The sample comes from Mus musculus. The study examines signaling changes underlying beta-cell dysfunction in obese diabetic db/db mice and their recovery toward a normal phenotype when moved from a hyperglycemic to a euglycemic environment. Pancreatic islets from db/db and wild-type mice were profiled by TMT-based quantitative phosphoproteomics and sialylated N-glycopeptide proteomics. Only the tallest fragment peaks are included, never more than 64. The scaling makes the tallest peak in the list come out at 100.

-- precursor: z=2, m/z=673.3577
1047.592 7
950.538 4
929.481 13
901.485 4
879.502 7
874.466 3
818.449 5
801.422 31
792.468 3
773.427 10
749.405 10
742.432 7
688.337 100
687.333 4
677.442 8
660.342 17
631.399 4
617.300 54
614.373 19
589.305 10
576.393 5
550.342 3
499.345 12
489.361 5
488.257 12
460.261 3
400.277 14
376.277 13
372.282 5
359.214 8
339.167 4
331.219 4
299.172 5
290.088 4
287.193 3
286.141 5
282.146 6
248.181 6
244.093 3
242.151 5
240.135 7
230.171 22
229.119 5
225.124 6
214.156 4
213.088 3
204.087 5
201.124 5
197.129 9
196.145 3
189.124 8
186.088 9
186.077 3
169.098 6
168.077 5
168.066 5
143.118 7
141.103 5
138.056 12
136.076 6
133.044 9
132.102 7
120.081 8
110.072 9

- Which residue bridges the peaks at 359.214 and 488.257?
  The step is 129.043; glutamate (E) has residue mass 129.043 and matches it.

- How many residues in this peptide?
  A total of 9 residues.

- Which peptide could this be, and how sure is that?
  [TMT6plex]-Q[Deamidated]EEAIQELR
Probability: 0.90
Could also be: none in contention

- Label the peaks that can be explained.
  230.17 cleaved tag, 331.22 a1, 359.21 b1, 460.26 a2, 488.26 b2, 589.31 a3, 617.30 b3, 660.34 a4, 688.34 b4, 773.43 a5, 801.42 b5, 901.49 a6, 929.48 b6

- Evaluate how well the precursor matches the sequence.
  Against the calculated m/z of 673.3617, the error is -5.9 ppm.

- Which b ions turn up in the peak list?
  b1, b2, b3, b4, b5 and b6.